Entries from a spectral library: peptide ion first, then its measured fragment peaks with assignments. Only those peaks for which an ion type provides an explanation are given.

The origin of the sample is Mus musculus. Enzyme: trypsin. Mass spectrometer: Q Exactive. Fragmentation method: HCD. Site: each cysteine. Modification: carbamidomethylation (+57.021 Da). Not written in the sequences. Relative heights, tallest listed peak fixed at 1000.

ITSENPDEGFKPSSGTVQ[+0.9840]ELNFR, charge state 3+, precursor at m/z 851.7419
<pre>
[1335.651,1000] "y_12"
[1004.982,350] "y_18(2+)"
[187.143,235] "a_2"
[807.397,201] "y_6"
[1170.042,181] "y_21(2+)"
[215.138,173] "b_2"
[678.355,151] "y_5"
[674.309,142] "internal PDEGFK"
[1062.004,130] "y_19(2+)"
[197.128,114] "b_2-H2O"
[899.440,113] "y_16(2+)+i"
[1064.537,109] "y_9"
[906.467,106] "y_7"
[217.081,105] "internal SE"
[1463.750,104] "y_13"
[1151.558,102] "y_10"
[284.160,102] "b_3-H2O"
[1220.571,101] "y_22(2+)"
[331.124,93] "internal SEN"
[549.313,91] "y_4"
[898.942,83] "y_16(2+)"
[732.878,81] "y_13(2+)+i"
[342.128,81] "internal PDE"
[175.119,78] "y_1"
[189.086,75] "internal TS"
[399.147,70] "internal PDEG"
[1238.601,69] "y_11"
[732.375,68] "y_13(2+)"
[213.086,57] "internal PD"
[1318.641,57] "y_12-H2O+i"
[996.483,55] "y_18-H2O(2+)+i"
[432.171,54] "internal TSEN"
[545.255,54] "b_5"
[322.186,54] "y_2"
[668.326,51] "y_12(2+)"
[436.230,50] "y_3"
[1668.836,49] "y_15+i"
[1007.515,49] "y_8"
[1317.641,47] "y_12-H2O"
[276.169,42] "internal FK"
[1667.831,42] "y_15"
[244.092,42] "internal EN"
[413.199,42] "b_4-H2O"
[995.976,41] "y_18-H2O(2+)"
[956.456,40] "y_17(2+)"
[199.070,39] "internal SE-H2O"
[528.224,36] "b_5-NH3"
</pre>
Confidence in the match: 99%

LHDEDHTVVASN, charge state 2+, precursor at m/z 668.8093
<pre>
[251.149,1000] "b_2"
[220.092,914] "y_2"
[133.061,732] "y_1"
[424.678,686] "b_7(2+)"
[415.673,534] "b_7-H2O(2+)"
[474.212,520] "b_8(2+)"
[523.748,454] "b_9(2+)"
[465.209,425] "b_8-H2O(2+)"
[848.346,198] "b_7"
[947.411,196] "b_8"
[203.066,185] "y_2-NH3"
[223.155,184] "a_2"
[1046.487,180] "b_9"
[110.071,165] "Imm-H"
[1117.520,150] "b_10"
[374.157,123] "b_6(2+)"
[291.128,111] "y_3"
</pre>
Confidence in the match: 99%